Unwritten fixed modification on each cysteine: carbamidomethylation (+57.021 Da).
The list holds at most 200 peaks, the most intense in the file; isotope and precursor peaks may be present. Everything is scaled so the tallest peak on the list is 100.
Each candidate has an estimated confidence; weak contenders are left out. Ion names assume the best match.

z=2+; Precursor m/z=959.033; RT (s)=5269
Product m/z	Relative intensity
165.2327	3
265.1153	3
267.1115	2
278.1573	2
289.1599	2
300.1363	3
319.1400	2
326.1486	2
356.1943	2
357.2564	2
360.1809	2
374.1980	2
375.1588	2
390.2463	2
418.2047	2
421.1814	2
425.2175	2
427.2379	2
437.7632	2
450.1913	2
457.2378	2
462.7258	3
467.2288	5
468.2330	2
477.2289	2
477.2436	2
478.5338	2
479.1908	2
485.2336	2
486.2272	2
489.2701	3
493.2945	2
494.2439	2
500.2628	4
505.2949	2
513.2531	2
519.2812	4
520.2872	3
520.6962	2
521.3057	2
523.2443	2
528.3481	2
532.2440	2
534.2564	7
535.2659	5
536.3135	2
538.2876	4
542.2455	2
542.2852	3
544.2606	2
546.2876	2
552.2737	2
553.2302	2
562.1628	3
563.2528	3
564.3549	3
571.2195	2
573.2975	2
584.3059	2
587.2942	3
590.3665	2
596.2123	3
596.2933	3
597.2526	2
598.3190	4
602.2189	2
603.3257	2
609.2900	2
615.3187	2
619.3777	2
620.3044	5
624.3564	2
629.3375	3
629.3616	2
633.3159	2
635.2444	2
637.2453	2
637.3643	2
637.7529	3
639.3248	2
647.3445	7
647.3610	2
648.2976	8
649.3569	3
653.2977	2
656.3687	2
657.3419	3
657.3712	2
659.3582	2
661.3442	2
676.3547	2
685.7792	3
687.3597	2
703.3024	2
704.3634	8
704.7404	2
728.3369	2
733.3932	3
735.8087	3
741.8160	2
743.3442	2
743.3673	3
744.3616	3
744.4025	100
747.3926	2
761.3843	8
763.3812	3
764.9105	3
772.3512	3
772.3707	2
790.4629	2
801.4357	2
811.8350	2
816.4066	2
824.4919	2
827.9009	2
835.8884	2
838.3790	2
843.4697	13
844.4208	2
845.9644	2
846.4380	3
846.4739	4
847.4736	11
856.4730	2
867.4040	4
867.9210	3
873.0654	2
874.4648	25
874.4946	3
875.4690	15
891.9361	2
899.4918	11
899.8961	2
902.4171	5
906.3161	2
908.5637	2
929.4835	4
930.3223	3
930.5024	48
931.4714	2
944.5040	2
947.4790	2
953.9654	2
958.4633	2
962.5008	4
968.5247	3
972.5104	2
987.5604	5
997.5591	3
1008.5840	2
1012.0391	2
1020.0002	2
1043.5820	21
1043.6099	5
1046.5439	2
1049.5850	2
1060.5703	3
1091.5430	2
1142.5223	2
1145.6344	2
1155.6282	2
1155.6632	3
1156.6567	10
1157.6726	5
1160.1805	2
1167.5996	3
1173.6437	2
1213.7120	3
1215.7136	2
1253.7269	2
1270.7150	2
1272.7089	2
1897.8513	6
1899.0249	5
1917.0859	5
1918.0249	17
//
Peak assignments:
m/z 477.2436: y4
m/z 744.4025: y7
m/z 843.4697: y8
m/z 930.5024: y9
m/z 1043.5820: y10
m/z 1156.6567: y11
m/z 1213.7120: y12
m/z 390.2463: b3
m/z 519.2812: b4
m/z 647.3445: b5
m/z 704.3634: b6
m/z 761.3843: b7
m/z 874.4648: b8
m/z 987.5604: b9
m/z 1173.6437: b11
m/z 1270.7150: b12
m/z 573.2975: y5-17
m/z 457.2378: y9-17^2
m/z 629.3375: b5-18
m/z 743.3673: b7-18
m/z 744.3616: b7-17
m/z 856.4730: b8-18
m/z 1155.6282: b11-18
m/z 733.3932: a7
m/z 846.4739: a8
m/z 356.1943: int(QGGI)
m/z 534.2564: int(LYEQ)
m/z 520.2872: b4 M+1
m/z 875.4690: b8 M+1
Peptide: LLYEQGGILSVPGLNTSR (prob. 99%)
Mods: none; Molecular formula: C85H141N23O27; Explained intensity: 44%; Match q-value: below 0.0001; Neutral mass: 1916.051 Da; Residues whose order the peaks leave open: L1-Y3, G13-L14, N15-R18

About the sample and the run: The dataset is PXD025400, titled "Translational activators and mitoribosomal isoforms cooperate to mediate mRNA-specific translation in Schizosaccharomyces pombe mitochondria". This one is from Schizosaccharomyces pombe 927. Experimental condition: material: mitochondria; extract: anti-cMyc immunoprecipitate. Peptides were produced with trypsin as the protease. Source instrument: timsTOF Pro.